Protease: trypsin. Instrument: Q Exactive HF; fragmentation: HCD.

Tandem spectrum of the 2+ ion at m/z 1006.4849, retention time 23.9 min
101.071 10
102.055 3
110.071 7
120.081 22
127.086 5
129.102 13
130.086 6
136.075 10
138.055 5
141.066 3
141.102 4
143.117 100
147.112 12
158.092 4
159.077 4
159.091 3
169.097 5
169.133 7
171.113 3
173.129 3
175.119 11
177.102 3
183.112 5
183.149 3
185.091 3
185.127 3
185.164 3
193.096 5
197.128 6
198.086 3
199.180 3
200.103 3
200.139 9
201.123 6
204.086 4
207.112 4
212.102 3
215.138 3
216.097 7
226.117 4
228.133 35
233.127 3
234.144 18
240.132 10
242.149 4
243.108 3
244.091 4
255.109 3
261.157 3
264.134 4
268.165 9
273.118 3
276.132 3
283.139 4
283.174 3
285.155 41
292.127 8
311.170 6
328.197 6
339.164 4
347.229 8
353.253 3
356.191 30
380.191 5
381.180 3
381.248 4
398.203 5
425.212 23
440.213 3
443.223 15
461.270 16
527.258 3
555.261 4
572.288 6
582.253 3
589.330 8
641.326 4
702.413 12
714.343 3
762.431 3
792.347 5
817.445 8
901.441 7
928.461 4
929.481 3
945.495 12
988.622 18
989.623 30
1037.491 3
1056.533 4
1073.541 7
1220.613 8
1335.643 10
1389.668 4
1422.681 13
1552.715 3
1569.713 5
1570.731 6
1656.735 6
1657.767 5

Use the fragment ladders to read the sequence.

The precursor has m/z 1006.4849 and charge 2+, which gives a neutral mass of 2010.955 Da.

y ladder from the C-terminus, baseline water + proton = 19.018:
y1 147.112: +128.094 = K
y2 234.144: +87.032 = S
y3 347.229: +113.085 = L/I
y4 461.270: +114.041 = N
y5 589.330: +128.060 = Q
y6 702.413: +113.083 = L/I
y7 817.445: +115.032 = D
y8 945.495: +128.050 = Q
y10 1220.613: +275.118 = a gap that could be F + Q, or K + M(+15.99)
y11 1335.643: +115.030 = D
y12 1422.681: +87.038 = S
Last y ion to whole peptide (MH+): 589.28 = an open gap

The b ions, taken from the N-terminus, build up from a proton (1.007):
b1 171.113: +170.106 = L/I with the terminal +57.02
b2 228.133: +57.020 = G
b3 285.155: +57.022 = G
b4 356.191: +71.036 = A
b5 443.223: +87.032 = S
b 792.347: +349.124 = a gap that could be W + Y

b 443.223 plus y 1422.681 differs from the neutral mass plus two protons by 147.07 = F

Together the steps give (+57.02)-LGGASFSD[gap 275.118]QDLQNLSK, with each open stretch written as its mass. L is written for L/I.

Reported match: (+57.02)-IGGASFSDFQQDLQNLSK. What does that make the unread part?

Gap 275.118 -> FQ (275.127)
Whole peptide: calculated 2010.965 Da, measured 2010.955.

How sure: 90%
Peak identities: 101.071 immonium Q, 120.081 immonium F, 129.102 y1-H2O, 130.086 y1-NH3, 141.066 int(AS-H2O), 143.117 a1, 147.112 y1, 159.077 int(AS), 171.113 b1, 173.129 int(LS-CO), 183.112 int(LS-H2O), 198.086 int(GAS-H2O), 200.139 a2, 201.123 int(LS), 216.097 int(GAS), 228.133 b2, 234.144 y2, 242.149 int(LQ), 243.108 int(QN), 244.091 int(QD), 273.118 int(GGAS), 276.132 int(FQ), 285.155 b3, 328.197 a4, 347.229 y3, 356.191 b4, 425.212 b5-H2O, 443.223 b5, 461.270 y4, 589.330 y5, 702.413 y6, 792.347 b8, 817.445 y7, 928.461 y8-NH3, 945.495 y8, 1056.533 y9-NH3, 1220.613 y10, 1335.643 y11, 1422.681 y12, 1552.715 y13-NH3